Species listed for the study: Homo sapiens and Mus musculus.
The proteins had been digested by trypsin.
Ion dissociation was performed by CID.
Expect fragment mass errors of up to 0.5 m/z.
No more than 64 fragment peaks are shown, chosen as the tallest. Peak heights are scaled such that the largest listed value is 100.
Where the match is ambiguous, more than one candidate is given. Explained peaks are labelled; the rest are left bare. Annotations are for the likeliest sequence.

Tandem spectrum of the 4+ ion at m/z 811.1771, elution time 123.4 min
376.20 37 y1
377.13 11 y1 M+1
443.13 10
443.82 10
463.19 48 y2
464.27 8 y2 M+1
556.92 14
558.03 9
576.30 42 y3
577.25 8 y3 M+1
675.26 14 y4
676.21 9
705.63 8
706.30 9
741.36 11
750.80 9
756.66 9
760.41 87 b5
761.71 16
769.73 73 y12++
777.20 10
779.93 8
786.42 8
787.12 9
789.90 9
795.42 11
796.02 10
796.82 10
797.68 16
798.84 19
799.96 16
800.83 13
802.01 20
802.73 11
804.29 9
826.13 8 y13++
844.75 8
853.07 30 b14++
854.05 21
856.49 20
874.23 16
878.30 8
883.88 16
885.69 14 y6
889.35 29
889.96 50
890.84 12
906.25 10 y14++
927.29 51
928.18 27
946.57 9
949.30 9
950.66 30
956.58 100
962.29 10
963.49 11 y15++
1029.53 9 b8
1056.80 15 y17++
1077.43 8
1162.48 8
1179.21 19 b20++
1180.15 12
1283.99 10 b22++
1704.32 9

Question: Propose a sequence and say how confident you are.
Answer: (tmt)-AQEAMPATTGEDC(cam)LPLQGQEPLVISK(tmt), 99%